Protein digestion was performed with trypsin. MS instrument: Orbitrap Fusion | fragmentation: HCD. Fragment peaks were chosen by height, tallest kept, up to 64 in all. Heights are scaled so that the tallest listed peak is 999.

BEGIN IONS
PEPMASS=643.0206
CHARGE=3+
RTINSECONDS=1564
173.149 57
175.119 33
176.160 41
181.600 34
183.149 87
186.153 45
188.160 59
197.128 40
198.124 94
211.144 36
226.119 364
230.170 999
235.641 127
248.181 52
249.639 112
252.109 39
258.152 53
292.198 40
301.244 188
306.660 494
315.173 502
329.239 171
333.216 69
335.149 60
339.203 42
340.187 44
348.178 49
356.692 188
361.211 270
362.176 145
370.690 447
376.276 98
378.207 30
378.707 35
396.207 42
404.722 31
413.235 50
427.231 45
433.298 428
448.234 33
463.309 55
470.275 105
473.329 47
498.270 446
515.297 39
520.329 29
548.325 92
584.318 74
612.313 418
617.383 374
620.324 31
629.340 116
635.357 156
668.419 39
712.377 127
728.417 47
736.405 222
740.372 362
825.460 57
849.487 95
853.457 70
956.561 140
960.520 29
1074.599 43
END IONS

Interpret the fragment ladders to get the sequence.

Charge 3+ and m/z 643.0206 put the neutral mass of the precursor at 1926.040 Da.

The y series is read from the C-terminus and starts from water plus a proton (19.018):
y1 376.276: +357.258 = K(+229.16)
y2 433.298: +57.022 = G
y3 548.325: +115.027 = D
y4 635.357: +87.032 = S
y5 736.405: +101.048 = T
y6 849.487: +113.082 = L/I
y8 1074.599: +225.112 = a gap (could be P + Q, in either order)
MH+ minus the last y ion: 852.45 = residues left unassigned

We read the b series from the N-terminus, starting from a proton (1.007):
b1 361.211: +360.204 = M with the terminal +229.16
b2 498.270: +137.059 = H
b3 612.313: +114.043 = N
b4 740.372: +128.059 = Q
b5 853.457: +113.085 = L/I

Putting the steps together: (+229.16)-MHNQL[gap 225.112]LTSDGK(+229.16). This is not a full sequence. L = Leu or Ile.

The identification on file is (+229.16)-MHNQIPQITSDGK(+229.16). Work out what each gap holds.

PQ weighs 225.111, for the gap of 225.112.
Whole peptide: calculated 1926.040 Da, measured 1926.040.

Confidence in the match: near certain
Fragment annotation: intact tag at 230.170 | b3++ at 306.660 | b4++ at 370.690 | b2 at 498.270 | y2 at 433.298 | b3 at 612.313 | int. PQ at 226.119 | b4 at 740.372 | b1 at 361.211 | y5 at 736.405 | y4 at 635.357 | b4-NH3++ at 362.176 | a4 at 712.377 | b2++ at 249.639 | a2 at 470.275 | y1 at 376.276 | y6 at 849.487 | int. PQ-CO at 198.124 | y3 at 548.325 | int. IP-CO at 183.149 | a3 at 584.318 | b5 at 853.457 | a1 at 333.216 | a5 at 825.460 | b5++ at 427.231 | y8 at 1074.599 | int. QIP at 339.203 | int. HN at 252.109 | int. IP at 211.144 | y7-NH3 at 960.520